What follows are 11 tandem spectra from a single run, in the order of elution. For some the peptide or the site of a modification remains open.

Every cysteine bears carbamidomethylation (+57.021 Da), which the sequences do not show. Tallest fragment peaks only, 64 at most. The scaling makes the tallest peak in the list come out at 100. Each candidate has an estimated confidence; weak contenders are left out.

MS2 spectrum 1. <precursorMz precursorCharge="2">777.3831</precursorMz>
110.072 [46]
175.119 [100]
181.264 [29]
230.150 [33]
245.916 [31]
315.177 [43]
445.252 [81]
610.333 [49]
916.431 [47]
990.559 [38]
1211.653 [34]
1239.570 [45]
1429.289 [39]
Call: SARPPEPCVDAAQR (probable, 90%)
Bond coverage: 4 of 13
Fragment ions: 175.119 y1 | 315.177 b3 | 445.252 y4 | 916.431 y8 | 1239.570 y11

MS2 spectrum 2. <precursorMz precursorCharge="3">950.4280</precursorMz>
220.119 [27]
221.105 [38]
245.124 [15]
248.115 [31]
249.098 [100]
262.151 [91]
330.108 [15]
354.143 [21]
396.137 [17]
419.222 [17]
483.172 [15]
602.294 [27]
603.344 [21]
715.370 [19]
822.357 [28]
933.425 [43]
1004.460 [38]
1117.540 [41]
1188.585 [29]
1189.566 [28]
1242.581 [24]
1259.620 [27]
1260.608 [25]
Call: Q[Deamidated]HM[Oxidation]SASYSSGLASHEAALAAAGGHYDSR (outside chance, 35%); else QHM[Oxidation]SASYSSGLASHEAALAAAGGHYDSR via the M+1 peak (outside chance, 25%); else something else (uncertain, 40%)
Fragment ions, assuming the first: 245.124 y2-NH3 | 249.098 b2-H2O | 262.151 y2 | 354.143 SHE internal | 396.137 b3-H2O | 483.172 b4-H2O | 822.357 b16-H2O^2 | 933.425 y9 | 1004.460 y10 | 1117.540 y11 | 1188.585 y12 | 1242.581 y13-NH3 | 1259.620 y13

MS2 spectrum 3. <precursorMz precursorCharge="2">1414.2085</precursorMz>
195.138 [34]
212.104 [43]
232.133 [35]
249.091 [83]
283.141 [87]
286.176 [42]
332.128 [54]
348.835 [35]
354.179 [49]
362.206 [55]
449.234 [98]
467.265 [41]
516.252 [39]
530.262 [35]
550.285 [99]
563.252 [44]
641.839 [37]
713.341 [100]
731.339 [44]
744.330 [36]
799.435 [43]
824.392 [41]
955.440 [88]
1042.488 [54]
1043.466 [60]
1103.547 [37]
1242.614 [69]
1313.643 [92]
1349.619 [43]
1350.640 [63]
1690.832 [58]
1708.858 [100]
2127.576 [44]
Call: TALTM[Oxidation]TNVGAAAPNAIASLSNQYTSGGTK via the M+1 peak (probable, 90%)
Bond coverage: 10 of 28
Fragment ions: 212.104 PN internal | 249.091 TM[Oxidation] internal | 283.141 APN internal | 286.176 b3 | 354.179 AAPN internal | 362.206 y4 | 449.234 y5 | 467.265 PNAIA internal | 516.252 b5-H2O | 550.285 y6 | 713.341 y7 | 731.339 b7-H2O | 824.392 y8-NH3 | 955.440 y9 | 1042.488 y10 | 1242.614 y12 | 1313.643 y13 | 1690.832 y17-H2O | 1708.858 y17

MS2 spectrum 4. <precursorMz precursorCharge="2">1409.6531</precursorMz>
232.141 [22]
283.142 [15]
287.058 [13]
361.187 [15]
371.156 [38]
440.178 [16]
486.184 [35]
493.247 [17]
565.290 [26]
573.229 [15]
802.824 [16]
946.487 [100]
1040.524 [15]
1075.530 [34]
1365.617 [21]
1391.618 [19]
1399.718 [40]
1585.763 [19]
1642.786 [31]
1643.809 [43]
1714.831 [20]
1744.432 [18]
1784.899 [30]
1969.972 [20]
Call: AGYPSGEDAGGAAAGGEGPAVEPANVWFGR via the M+1 peak (probable, 90%)
Bond coverage: 9 of 29
Fragment ions: 232.141 y2 | 283.142 PAN internal | 371.156 PSGE internal | 486.184 PSGED internal | 565.290 y4 | 946.487 y8 | 1075.530 y9 | 1399.718 y13 | 1585.763 y15 | 1642.786 y16 | 1784.899 y18 | 1969.972 y21

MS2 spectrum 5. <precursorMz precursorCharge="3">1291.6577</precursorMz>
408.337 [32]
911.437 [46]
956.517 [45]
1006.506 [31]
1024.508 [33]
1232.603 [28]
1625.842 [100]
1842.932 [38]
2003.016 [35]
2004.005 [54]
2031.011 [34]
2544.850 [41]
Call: HTDSSLAQALPPPDTTHVTFEPSSGVLEPNQELTVR via the M+2 peak (uncertain, 60%); else something else (uncertain, 40%)
Fragment ions: 956.517 y8 | 1006.506 b10-H2O | 1024.508 b10 | 1625.842 y15 | 2003.016 y18 | 2004.005 y18 isotope

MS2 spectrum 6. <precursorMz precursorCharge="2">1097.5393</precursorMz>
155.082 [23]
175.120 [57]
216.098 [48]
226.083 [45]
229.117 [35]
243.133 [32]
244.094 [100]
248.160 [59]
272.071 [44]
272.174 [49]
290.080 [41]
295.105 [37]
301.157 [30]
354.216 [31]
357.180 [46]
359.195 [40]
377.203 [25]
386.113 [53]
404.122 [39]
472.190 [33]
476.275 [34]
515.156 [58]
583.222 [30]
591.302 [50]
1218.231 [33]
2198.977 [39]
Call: ECNELLEVISTNTVDVETK via the M+1 peak (probable, 85%); else something else (outside chance, 15%)
Bond coverage: 6 of 18
Fragment ions: 248.160 y2 | 272.071 b2-H2O | 290.080 b2 | 357.180 NEL internal | 359.195 y3-H2O | 377.203 y3 | 386.113 b3-H2O | 404.122 b3 | 476.275 y4 | 515.156 b4-H2O | 591.302 y5

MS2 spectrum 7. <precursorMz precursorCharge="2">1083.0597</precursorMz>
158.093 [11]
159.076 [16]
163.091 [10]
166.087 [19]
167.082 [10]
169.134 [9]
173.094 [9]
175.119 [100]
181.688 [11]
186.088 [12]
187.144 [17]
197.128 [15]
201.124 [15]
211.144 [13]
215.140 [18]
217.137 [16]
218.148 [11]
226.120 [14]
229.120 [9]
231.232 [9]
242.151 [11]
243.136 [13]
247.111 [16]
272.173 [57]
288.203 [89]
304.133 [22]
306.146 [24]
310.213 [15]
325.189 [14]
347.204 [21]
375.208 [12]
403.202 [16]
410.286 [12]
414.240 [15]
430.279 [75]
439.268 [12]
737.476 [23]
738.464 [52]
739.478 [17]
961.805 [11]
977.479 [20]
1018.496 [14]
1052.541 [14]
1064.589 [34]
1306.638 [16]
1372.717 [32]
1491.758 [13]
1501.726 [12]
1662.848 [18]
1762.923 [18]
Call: VM[Oxidation]GVVTAALTEVAAATGGSDTAR via the M+1 peak (favoured, 75%); else something else (outside chance, 25%)
Fragment ions: 158.093 y1-NH3 | 175.119 y1 | 242.151 VAA internal | 247.111 b2 | 304.133 b3 | 347.204 y3 | 375.208 a4 | 403.202 b4 | 977.479 y11 | 1306.638 y14 | 1662.848 y18

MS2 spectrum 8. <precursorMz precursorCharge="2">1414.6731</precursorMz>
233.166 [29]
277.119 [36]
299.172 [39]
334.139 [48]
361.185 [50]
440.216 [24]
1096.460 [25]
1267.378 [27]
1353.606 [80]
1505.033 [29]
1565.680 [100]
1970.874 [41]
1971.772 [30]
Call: IFEGINALEFQPDGTVTAMSSEEGER via the M+1 peak (uncertain, 55%); else something else (uncertain, 45%)
Fragment ions: 233.166 a2 | 277.119 FE internal | 299.172 INA internal | 334.139 FEG internal | 361.185 y3 | 1096.460 y10 | 1353.606 y13 | 1565.680 y15

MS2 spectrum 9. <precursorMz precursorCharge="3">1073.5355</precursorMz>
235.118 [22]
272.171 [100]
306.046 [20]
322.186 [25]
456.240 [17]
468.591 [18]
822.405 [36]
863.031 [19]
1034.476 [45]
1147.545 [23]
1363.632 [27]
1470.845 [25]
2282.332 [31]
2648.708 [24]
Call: KYNPHITELELSSNDLTDLPDELEEFR via the M+1 peak (uncertain, 50%); else something else (uncertain, 50%)
Fragment ions: 322.186 y2 | 1034.476 y8 | 1363.632 y11

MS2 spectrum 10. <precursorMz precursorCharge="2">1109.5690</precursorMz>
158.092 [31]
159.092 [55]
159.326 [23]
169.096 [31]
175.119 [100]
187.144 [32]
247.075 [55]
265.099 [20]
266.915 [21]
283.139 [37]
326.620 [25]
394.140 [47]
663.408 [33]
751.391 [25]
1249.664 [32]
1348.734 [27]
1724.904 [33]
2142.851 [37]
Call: MDFVAASFVQSQQDVLYIR via the M+1 peak (probable, 90%)
Bond coverage: 7 of 18
Fragment ions: 158.092 y1-NH3 | 175.119 y1 | 247.075 b2 | 394.140 b3 | 663.408 y5 | 1249.664 y10 | 1348.734 y11 | 1724.904 y15

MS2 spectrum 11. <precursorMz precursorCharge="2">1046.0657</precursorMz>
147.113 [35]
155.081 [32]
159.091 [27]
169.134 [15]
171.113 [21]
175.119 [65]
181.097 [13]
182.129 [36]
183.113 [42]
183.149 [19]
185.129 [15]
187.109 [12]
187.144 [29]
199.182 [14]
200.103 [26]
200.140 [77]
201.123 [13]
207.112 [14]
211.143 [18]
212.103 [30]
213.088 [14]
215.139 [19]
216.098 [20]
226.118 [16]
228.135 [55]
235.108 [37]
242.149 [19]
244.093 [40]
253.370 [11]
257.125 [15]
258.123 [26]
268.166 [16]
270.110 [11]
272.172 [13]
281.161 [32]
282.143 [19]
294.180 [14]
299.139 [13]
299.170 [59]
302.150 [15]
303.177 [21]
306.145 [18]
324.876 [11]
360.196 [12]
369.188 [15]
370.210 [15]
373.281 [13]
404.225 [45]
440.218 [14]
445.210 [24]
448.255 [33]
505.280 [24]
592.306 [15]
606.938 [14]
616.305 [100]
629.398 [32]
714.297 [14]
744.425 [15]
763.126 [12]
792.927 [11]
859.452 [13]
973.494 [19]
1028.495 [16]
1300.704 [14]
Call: QVAYAWALTLGGDDGAQLLK via the M+1 peak (favoured, 75%); else something else (outside chance, 25%)
Fragment ions: 147.113 y1 | 159.091 immonium W | 200.140 a2 | 228.135 b2 | 244.093 DGA internal | 257.125 GAQ internal | 281.161 b3-H2O | 282.143 b3-NH3 | 299.170 b3 | 306.145 AYA internal | 370.210 GAQL internal | 373.281 y3 | 445.210 b4-NH3 | 629.398 y6 | 744.425 y7 | 859.452 y8 | 973.494 y10 | 1300.704 y13

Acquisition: The sample originates from Chlamydomonas reinhardtii. Sample conditions: strain: M32; genotype: wild type; material: isolated cilia. Enzymatic digestion was performed using trypsin. Run on Q Exactive HF, fragmented with HCD.